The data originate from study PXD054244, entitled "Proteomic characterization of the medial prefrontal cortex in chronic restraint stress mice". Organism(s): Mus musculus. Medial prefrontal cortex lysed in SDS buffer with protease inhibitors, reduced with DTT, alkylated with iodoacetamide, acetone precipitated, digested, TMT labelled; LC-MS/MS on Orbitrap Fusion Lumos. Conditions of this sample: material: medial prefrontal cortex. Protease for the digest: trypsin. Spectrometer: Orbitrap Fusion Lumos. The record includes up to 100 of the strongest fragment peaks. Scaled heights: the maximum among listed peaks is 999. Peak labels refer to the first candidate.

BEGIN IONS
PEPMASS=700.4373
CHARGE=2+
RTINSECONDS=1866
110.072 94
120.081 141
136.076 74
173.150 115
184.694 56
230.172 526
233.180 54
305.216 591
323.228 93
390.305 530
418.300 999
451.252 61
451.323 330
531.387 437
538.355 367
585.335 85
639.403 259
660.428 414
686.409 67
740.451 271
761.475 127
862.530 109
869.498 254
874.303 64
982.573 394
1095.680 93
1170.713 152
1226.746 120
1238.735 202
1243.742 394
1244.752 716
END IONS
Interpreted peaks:
  418.30 b1
  305.22 whole tag
  390.31 a1
  531.39 b2
  660.43 b3
  982.57 y6
  538.36 y2
  451.32 y1
  740.45 y4
  639.40 y3
  869.50 y5
  761.48 b4
  862.53 b5
Assignment: (tmtpro)-IIETTSK(tmtpro)
Assignment confidence: confident
Mods: a TMTpro tag on the N-terminus and a TMTpro tag on K7 | Error: +1.5 ppm | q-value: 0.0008 | Organism: Mus musculus | Precursor neutral mass: 1398.860 Da | Residues whose order the peaks leave open: none